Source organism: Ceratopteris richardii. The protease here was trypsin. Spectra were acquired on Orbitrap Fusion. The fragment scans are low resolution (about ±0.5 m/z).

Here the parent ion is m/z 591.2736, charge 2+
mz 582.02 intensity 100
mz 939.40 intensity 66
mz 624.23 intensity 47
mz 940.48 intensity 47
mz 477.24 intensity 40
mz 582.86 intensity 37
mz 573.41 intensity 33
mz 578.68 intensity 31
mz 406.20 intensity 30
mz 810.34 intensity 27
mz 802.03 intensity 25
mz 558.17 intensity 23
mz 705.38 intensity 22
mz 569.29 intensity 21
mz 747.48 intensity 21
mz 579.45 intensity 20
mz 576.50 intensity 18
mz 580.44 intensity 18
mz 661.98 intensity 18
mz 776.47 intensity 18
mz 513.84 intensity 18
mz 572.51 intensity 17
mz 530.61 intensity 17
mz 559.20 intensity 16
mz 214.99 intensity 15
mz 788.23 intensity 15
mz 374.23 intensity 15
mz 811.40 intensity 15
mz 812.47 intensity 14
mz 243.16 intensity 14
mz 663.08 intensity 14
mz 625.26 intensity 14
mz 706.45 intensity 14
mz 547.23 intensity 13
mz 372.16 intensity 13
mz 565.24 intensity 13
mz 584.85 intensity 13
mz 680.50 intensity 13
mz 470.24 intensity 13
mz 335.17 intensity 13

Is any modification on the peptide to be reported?
Yes, report carbamidomethylation on C8.

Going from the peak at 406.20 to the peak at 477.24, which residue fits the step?
Observed 71.04, residue mass 71.04, matched to alanine (A).

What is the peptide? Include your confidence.
LEEWFAAC(+57.02)R 0.99

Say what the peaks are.
| m/z | ion |
|---|---|
| 243.16 | b2 |
| 335.17 | y2 |
| 372.16 | b3 |
| 406.20 | y3 |
| 470.24 | y7(2+) |
| 477.24 | y4 |
| 558.17 | b4 |
| 582.02 | precursor-H2O(2+) |
| 624.23 | y5 |
| 625.26 | y5 13C |
| 705.38 | b5 |
| 776.47 | b6 |
| 810.34 | y6 |
| 811.40 | y6 13C |
| 939.40 | y7 |
| 940.48 | y7 13C |

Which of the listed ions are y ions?
y2, y3, y4, y5, y6 and y7.

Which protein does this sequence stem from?
glutathione transferase (KP509_14G073400, A0A8T2TD60), residues 193 to 201.

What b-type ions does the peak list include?
b2, b3, b4, b5 and b6.